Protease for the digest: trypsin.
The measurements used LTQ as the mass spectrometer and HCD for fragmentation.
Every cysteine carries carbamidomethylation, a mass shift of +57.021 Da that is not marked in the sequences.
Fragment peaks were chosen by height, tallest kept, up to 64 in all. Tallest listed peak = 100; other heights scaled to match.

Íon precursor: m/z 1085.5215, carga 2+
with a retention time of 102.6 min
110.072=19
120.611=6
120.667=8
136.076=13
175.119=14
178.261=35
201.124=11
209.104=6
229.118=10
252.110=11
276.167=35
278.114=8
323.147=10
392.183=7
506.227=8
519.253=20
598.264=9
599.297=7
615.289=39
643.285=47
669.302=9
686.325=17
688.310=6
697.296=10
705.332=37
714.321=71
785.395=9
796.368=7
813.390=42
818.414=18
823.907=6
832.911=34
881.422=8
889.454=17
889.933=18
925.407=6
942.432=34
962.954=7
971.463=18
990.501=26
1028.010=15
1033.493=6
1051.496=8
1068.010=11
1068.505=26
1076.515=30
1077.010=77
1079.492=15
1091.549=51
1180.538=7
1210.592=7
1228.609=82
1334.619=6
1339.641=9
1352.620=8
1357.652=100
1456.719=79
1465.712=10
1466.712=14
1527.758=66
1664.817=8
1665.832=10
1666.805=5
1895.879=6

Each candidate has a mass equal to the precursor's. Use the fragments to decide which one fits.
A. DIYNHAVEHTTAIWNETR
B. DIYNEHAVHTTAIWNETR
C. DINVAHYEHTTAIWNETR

A, DIYNHAVEHTTAIWNETR.

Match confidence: confident
Marked peaks: 110.072 (imm H); 136.076 (imm Y); 175.119 (y1); 201.124 (a2); 209.104 (int(HA)); 229.118 (b2); 252.110 (int(NH)); 276.167 (y2); 278.114 (int(YN)); 323.147 (int(NHA)); 392.183 (b3); 506.227 (b4); 519.253 (y4); 615.289 (a5); 643.285 (b5); 686.325 (a6); 688.310 (y5-NH3); 697.296 (b6-NH3); 705.332 (y5); 714.321 (b6); 785.395 (a7); 796.368 (b7-NH3); 813.390 (b7); 818.414 (y6); 823.907 (y14-H2O(2+)); 832.911 (y14(2+)); 881.422 (y15-NH3(2+)); 889.454 (y7); 889.933 (y15(2+)); 925.407 (b8-NH3); 942.432 (b8); 962.954 (y16-NH3(2+)); 971.463 (y16(2+)); 990.501 (y8); 1028.010 (y17(2+)); 1051.496 (a9); 1076.515 (precursor-H2O(2+)); 1077.010 (precursor-NH3(2+)); 1079.492 (b9); 1091.549 (y9); 1180.538 (b10); 1210.592 (y10-H2O); 1228.609 (y10); 1334.619 (b12-H2O); 1339.641 (y11-H2O); 1352.620 (b12); 1357.652 (y11); 1456.719 (y12); 1465.712 (b13); 1466.712 (b13 isotope); 1527.758 (y13); 1664.817 (y14); 1665.832 (y14 isotope)